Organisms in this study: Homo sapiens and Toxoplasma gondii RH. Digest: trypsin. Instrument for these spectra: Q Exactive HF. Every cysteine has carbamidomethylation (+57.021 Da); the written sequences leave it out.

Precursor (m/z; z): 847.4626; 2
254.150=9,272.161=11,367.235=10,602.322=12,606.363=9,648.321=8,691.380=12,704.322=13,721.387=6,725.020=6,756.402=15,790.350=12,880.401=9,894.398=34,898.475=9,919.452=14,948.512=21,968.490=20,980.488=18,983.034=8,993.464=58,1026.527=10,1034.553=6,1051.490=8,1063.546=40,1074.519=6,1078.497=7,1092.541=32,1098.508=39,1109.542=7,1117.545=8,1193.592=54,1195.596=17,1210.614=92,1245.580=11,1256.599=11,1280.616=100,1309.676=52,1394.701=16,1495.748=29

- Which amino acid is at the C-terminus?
  Lysine, i.e. K.

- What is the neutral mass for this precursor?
  With 1.00728 as the proton mass, (m/z − 1.00728) × 2 = 1692.911 Da.

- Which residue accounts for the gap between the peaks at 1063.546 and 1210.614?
  They sit 147.068 apart, and that matches phenylalanine (F) (residue mass 147.068).

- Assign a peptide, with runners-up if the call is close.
  VATLVFDNLDSFKPK
Estimated confidence: confident, 99%

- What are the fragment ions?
  1210.614 -> y10, 1193.592 -> y10-17, 1309.676 -> y11, 1063.546 -> y9, 948.512 -> y8, 272.161 -> b3, 367.235 -> b4-18, 606.363 -> y5, 254.150 -> b3-18, 721.387 -> y6

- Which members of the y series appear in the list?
  y5, y6, y8, y9, y10 and y11.